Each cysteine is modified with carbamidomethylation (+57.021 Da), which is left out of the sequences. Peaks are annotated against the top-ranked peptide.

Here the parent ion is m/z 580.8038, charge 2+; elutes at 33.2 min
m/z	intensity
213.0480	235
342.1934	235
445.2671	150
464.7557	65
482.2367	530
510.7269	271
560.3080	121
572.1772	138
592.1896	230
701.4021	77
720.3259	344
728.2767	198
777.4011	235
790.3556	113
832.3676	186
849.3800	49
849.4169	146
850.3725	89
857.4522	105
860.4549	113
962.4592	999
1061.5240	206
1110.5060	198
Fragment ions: 560.3080 -> y(5); 720.3259 -> y(6) +C; 849.3800 -> y(7) +E; 962.4592 -> y(8) +L; 1061.5240 -> y(9) +V
Shortlist: {"VVLECDGQLK": 0.99}
Modifications: only the fixed ones
Calculated monoisotopic mass: 1159.5907 Da
Intensity explained: 34%
Backbone bonds with an ion: 5 of 9
Precursor neutral mass: 1159.593 Da
Order taken from the database: D6-K10

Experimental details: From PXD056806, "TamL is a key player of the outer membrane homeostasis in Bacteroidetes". The sample was sourced from Flavobacterium johnsoniae. The sample: medium: CYE medium. Proteins were subjected to digestion with trypsin. Note that the instrument was timsTOF Pro.